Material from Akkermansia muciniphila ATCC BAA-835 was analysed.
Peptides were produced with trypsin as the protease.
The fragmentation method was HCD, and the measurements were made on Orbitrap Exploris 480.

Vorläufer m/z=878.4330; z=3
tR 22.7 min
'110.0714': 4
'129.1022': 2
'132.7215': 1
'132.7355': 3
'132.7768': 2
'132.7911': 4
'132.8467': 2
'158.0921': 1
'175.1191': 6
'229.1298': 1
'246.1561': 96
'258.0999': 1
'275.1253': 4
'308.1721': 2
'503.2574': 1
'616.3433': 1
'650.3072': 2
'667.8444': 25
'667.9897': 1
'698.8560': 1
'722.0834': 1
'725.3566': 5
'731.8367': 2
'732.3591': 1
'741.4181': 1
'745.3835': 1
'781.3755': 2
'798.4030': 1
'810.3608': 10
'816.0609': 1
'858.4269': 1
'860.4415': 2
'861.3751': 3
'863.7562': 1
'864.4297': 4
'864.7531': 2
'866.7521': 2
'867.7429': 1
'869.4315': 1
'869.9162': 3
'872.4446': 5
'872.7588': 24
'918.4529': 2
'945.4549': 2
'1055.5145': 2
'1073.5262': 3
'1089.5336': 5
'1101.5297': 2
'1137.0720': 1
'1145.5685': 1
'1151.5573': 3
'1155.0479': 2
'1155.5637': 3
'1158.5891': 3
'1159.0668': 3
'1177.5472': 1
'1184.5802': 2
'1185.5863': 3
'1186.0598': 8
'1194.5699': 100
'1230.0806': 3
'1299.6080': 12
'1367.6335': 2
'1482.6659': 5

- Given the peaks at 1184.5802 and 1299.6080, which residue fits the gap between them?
  Between the peaks lies a gap of 115.0278, matching aspartate (D), for which the residue mass is 115.0269.

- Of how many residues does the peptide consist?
  24 residues.

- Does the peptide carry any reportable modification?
  No modification to report.

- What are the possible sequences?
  {"LGHYGNRGSLEDYVGNREIAADAR": "99%"}

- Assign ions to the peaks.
  110.0714 is H immonium; 158.0921 is y1-NH3+; 175.1191 is y1+; 229.1298 is y2-NH3+; 246.1561 is y2+; 308.1721 is b3+; 503.2574 is y5+; 616.3433 is y6+; 650.3072 is b12++; 667.8444 is y12++; 725.3566 is y13++; 731.8367 is b13++; 745.3835 is y7+; 781.3755 is b14++; 798.4030 is b7+; 872.7588 is precursor-NH3+++; 918.4529 is y17++; 1055.5145 is y10-NH3+; 1073.5262 is y20-NH3++; 1101.5297 is b20++; 1155.0479 is y21-NH3++; 1184.5802 is b11+; 1186.0598 is b22-NH3++; 1194.5699 is b22++; 1230.0806 is b23++; 1299.6080 is b12+

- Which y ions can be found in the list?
  y1, y2, y5, y6, y7, y12, y13 and y17.

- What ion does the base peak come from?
  Identity of m/z 1194.5699: b22++ - the first 22 residues (LGHYGNRGSLEDYVGNREIAAD), charge 2+.